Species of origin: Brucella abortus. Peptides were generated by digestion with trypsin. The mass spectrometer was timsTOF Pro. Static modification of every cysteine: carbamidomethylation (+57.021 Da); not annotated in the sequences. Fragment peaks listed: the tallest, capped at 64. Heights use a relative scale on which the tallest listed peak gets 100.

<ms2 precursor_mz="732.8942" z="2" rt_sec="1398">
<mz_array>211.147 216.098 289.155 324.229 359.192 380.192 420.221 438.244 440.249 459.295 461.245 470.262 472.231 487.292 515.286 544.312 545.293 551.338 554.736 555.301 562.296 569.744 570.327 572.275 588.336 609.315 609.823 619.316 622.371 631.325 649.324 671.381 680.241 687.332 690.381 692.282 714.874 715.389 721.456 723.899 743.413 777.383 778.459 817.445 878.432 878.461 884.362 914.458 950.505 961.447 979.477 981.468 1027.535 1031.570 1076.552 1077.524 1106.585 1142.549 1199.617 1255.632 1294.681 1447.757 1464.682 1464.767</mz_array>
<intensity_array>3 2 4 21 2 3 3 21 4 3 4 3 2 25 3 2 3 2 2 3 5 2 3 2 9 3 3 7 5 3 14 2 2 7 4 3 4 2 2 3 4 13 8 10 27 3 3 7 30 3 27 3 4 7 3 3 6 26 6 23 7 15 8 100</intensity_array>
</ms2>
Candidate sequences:
1. LGSTGVGN[Deamidated]GVAIPHGK: firm
Modified residues: deamidation on N8; Chemical formula: C63H105N19O21; Calculated mass: 1463.7732 Da; Precursor mass error: +0.4 ppm; Share of listed intensity explained: 20%; Bonds covered: 8 of 15; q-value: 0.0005; Protein match: PtsN, PTS system, nitrogen regulatory IIA component (ptsN, Q57FL5); Protein positions: 53-68; Order not fixed by the main ion series: L1-G2, S3-T4, G5-V6, G7-N8, G9-V10, P13-H14, G15-K16
Matched peaks: [(950.505, "y10+"), (438.244, "y4+"), (778.459, "y8+"), (687.332, "b8+"), (914.458, "b11+"), (1294.681, "y14+"), (1106.585, "y12+"), (622.371, "y6+"), (1027.535, "b12+"), (545.293, "y12-NH3++"), (515.286, "b6+"), (631.325, "b14++"), (723.899, "prec-H2O++"), (551.338, "y5+"), (359.192, "b4+")]